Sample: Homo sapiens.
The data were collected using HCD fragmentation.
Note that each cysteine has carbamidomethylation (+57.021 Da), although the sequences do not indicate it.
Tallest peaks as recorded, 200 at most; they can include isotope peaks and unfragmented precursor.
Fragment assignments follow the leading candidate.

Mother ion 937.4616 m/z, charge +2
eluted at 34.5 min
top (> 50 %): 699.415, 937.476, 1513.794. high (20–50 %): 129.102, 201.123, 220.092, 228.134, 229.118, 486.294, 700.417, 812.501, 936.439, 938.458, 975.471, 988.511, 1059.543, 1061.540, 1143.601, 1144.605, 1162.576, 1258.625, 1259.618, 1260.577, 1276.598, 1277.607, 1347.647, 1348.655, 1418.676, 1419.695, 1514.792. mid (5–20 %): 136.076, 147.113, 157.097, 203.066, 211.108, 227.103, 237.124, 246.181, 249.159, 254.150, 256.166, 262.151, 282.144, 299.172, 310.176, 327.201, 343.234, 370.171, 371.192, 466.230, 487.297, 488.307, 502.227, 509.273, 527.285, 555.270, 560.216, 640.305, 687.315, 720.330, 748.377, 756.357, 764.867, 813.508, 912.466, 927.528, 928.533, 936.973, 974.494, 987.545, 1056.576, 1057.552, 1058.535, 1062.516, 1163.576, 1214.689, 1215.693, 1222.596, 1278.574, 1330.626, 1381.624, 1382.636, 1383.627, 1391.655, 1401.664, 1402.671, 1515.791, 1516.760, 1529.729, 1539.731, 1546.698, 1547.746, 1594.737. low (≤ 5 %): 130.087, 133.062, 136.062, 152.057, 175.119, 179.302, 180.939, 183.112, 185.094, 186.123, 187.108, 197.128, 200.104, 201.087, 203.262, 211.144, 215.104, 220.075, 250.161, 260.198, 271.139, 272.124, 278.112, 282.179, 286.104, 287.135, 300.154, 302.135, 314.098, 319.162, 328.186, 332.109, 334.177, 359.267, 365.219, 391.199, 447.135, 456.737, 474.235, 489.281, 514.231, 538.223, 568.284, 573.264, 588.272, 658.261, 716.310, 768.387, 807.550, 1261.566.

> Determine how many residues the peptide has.
It has 17 residues.

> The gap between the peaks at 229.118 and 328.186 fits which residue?
Peak-to-peak difference 99.068; matches valine (V), residue mass 99.068.

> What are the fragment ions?
147.113 y1 +K
246.181 y2 +V
359.267 y3 +L
488.307 y4 +E
974.494 y8
1061.540 y9 +S
1162.576 y10 +T
1276.598 y11 +N
1347.647 y12 +A
1418.676 y13 +A
229.118 b2 +EV
328.186 b3 +V
527.285 b5 +QA
129.102 y1-H2O
130.087 y1-NH3
1258.625 y11-H2O
1330.626 y12-NH3
1401.664 y13-NH3
1529.729 y14-NH3
764.867 y14-H2O++
211.108 b2-H2O
310.176 b3-H2O
509.273 b5-H2O
201.123 a2
271.139 internal-QAA
287.135 internal-ANT
299.172 internal-VQA
327.201 internal-VVQ
1163.576 y10 iso1
1259.618 y11-H2O iso1
1277.607 y11 iso1
1348.655 y12 iso1
1402.671 y13-NH3 iso1

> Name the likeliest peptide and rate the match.
EVVQAANTSGNWEELVK, high, 90%

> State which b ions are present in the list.
b2, b3 and b5.